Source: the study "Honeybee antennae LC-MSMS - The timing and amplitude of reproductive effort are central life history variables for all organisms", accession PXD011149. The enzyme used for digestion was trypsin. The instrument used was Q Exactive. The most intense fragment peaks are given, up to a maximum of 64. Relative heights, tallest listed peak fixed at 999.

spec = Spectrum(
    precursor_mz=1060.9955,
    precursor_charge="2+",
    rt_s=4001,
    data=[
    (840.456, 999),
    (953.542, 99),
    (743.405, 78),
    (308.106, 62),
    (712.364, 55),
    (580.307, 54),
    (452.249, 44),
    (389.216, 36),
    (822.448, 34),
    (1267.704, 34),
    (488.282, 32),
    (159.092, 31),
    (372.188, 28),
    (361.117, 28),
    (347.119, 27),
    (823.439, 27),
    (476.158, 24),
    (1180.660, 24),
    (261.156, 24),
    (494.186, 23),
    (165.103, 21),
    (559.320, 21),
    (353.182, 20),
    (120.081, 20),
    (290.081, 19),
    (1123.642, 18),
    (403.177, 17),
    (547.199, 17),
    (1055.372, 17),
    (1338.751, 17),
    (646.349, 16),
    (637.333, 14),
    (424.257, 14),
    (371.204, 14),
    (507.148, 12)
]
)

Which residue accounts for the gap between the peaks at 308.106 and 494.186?
The observed gap, 186.080, agrees with the residue mass of tryptophan (W), 186.079.

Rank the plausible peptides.
FC(cam)WC(cam)EASGGIIPPSAVQGGK (confident)

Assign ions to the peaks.
261.156 y3, 389.216 y4, 488.282 y5, 559.320 y6, 646.349 y7, 743.405 y8, 840.456 y9, 953.542 y10, 1123.642 y12, 1180.660 y13, 1267.704 y14, 1338.751 y15, 308.106 b2, 494.186 b3, 1055.372 b9, 371.204 y4-H2O, 372.188 y4-NH3, 822.448 y9-H2O, 823.439 y9-NH3, 290.081 int C(cam)E, 347.119 int C(cam)W, 353.182 int PPSA, 361.117 int C(cam)EA, 452.249 int PPSAV, 476.158 int WC(cam)E, 507.148 int C(cam)WC(cam), 547.199 int WC(cam)EA, 580.307 int PPSAVQ, 120.081 immonium F, 159.092 immonium W

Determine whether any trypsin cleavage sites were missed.
Zero missed sites.

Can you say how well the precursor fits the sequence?
-2.6 ppm, based on a calculated m/z of 1060.9982.

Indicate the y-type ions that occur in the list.
y3, y4, y5, y6, y7, y8, y9, y10, y12, y13, y14 and y15.